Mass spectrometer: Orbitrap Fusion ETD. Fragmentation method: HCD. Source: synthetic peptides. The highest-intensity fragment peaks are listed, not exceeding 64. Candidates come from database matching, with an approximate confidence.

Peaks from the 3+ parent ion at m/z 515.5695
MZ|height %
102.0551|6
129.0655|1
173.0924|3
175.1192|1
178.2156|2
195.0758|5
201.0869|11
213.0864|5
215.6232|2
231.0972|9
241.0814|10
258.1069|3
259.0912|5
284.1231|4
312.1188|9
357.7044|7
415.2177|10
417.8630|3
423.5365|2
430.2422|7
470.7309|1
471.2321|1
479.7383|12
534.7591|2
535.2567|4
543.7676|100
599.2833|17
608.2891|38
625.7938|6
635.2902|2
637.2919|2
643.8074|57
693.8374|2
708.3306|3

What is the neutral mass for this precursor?
Mass (neutral) 1543.687 Da, computed as (m/z − 1.00728) × 3.

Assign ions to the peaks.
175.1192	y1
430.2422	y4
215.6232	y4^2+
357.7044	y6^2+
415.2177	y7^2+
479.7383	y8^2+
543.7676	y10^2+
608.2891	y11^2+
643.8074	y12^2+
708.3306	y13^2+
259.0912	b2
470.7309	y8-H2O^2+
534.7591	y10-H2O^2+
535.2567	y10-NH3^2+
599.2833	y11-H2O^2+
635.2902	y12-NH3^2+
241.0814	b2-H2O
312.1188	b3-H2O
102.0551	a1
231.0972	a2
129.0655	internal GA
173.0924	internal EA-CO
201.0869	internal EA
258.1069	internal AEG
471.2321	y8-H2O^2+ 13C

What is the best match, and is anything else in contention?
EEAEGAEDRQPASR
Probability: 0.99